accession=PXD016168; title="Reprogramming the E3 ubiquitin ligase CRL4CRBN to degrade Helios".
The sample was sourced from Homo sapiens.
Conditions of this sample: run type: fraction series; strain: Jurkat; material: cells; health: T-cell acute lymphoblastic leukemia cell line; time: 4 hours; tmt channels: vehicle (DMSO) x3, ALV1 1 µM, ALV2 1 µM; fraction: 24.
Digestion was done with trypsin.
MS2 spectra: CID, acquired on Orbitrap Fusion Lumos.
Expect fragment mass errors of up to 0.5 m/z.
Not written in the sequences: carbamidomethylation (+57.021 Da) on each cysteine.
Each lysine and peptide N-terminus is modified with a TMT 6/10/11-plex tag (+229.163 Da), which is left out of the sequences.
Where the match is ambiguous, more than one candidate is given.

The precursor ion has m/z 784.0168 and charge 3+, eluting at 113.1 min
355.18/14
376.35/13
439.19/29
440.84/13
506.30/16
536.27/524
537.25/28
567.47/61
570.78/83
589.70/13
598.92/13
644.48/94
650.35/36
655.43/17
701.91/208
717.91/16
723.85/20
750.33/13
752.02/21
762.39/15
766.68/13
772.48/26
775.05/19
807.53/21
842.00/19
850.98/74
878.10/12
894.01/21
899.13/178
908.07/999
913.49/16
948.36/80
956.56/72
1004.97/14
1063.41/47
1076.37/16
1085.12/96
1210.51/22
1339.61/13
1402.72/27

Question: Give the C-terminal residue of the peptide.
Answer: Tyrosine, symbol Y.

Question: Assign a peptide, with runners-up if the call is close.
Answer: HSIPSEMEFDPNSNPPCY (99%)

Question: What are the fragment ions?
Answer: 439.19 (y3), 536.27 (y4), 537.25 (y4 isotope), 567.47 (b3), 570.78 (b8++), 644.48 (b9++), 650.35 (y5), 701.91 (b10++), 807.53 (b12++), 850.98 (b13++), 899.13 (b14-H2O++), 908.07 (b14++), 948.36 (y8), 956.56 (b15++), 1063.41 (y9), 1085.12 (b17++), 1210.51 (y10), 1339.61 (y11), 1402.72 (b10)

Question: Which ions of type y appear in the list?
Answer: y3, y4, y5, y8, y9, y10 and y11.